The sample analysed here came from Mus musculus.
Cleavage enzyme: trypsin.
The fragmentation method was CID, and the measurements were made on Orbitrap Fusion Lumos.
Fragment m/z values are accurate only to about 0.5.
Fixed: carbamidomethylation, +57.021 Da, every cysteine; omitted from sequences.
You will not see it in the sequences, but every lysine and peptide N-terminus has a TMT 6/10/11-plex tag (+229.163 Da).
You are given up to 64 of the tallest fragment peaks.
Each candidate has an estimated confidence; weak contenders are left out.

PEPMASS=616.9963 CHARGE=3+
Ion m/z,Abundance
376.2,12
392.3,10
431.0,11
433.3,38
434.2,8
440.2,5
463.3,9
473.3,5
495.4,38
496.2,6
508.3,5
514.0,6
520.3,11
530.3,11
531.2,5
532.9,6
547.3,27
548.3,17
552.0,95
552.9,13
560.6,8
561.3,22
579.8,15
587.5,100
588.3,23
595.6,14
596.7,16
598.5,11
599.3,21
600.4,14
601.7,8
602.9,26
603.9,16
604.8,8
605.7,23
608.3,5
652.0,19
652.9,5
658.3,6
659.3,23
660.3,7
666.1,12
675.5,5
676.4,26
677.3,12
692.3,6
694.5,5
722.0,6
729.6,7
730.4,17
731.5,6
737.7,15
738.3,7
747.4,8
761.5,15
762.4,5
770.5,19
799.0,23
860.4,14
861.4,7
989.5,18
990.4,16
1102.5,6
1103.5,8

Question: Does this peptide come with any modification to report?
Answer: None.

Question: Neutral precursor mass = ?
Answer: Multiplying (m/z − 1.00728) by 3 gives a neutral mass of 1847.967 Da.

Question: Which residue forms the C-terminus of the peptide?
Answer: It is lysine (K).

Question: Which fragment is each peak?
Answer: y1 (376.2) | y6^2 or b6^2 (431.0) | y2 (433.3) | y2+i (434.2) | y7^2 or b7^2 (495.4) | y3-NH3 (530.3) | y3 (547.3) | b8^2 (552.0) | b9^2 (587.5) | b10^2 (652.0) | y4-H2O (658.3) | y4-NH3 (659.3) | y4-NH3+i (660.3) | y4 (676.4) | y4+i (677.3) | y5-NH3 (730.4) | y5-NH3+i (731.5) | b12^2 (737.7) | y5 (747.4) | b6 (860.4) | b6+i (861.4) | b7 or y7 (989.5) | b8 (1102.5)

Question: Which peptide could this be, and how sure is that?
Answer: GDEVMVELAENGK
Reliability: almost certain, 99%

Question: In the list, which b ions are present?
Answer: b6, b8, b9, b10 and b12.

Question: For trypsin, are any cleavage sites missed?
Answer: It has none.

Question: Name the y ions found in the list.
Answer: y1, y2, y3, y4 and y5.

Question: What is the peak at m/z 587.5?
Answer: At m/z 587.5: b9^2, corresponding to the first 9 residues (GDEVMVELA), charge 2+.